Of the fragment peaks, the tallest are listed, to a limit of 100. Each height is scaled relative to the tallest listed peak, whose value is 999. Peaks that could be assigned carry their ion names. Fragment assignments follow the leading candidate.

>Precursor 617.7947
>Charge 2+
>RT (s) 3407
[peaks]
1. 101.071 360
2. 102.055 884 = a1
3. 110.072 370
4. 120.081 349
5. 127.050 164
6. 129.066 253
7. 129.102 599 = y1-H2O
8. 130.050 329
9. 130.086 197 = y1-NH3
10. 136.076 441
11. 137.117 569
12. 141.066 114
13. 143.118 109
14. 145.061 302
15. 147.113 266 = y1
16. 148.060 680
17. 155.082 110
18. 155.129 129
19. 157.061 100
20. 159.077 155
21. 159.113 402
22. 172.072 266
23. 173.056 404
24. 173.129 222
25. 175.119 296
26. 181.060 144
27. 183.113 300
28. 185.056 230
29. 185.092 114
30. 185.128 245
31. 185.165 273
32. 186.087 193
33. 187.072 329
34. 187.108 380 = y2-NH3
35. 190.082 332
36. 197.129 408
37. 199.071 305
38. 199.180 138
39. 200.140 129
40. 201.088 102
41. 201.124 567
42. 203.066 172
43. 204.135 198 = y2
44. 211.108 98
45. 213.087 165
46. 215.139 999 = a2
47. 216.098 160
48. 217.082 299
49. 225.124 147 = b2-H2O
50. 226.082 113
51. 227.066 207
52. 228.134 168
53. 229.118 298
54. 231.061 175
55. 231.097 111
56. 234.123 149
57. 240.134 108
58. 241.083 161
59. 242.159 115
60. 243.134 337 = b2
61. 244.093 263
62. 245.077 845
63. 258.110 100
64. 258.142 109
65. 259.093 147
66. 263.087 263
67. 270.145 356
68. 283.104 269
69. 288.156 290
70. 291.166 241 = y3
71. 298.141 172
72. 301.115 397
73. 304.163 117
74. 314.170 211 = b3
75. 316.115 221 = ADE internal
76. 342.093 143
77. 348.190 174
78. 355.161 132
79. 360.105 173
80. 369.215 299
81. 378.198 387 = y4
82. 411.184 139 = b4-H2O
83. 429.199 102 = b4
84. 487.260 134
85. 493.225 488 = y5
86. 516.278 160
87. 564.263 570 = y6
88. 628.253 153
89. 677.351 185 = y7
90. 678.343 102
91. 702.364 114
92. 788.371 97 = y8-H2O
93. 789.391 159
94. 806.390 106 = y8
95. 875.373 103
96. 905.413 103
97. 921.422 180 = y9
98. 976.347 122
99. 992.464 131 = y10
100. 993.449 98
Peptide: ELADEIAN[+0.9840]SSGK, confident, 99%
Formula: C50H83N13O23
Monoisotopic mass: 1233.5725 Da
Precursor mass error: +1.9 ppm
Backbone bonds with an ion: 10 of 11
From protein: Myosin-9 (MYH9, P35579)
Neutral mass: 1233.575 Da
Order not fixed by the main ion series: E1-L2

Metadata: Sample species: Homo sapiens. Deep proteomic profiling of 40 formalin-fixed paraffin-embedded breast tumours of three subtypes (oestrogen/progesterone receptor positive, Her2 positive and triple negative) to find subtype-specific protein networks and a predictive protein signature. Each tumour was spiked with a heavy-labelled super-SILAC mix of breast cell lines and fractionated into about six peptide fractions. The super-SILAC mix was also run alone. Recorded for this sample: material: breast tumour tissue (FFPE) spiked with super-SILAC mix. Fragmentation mode: HCD.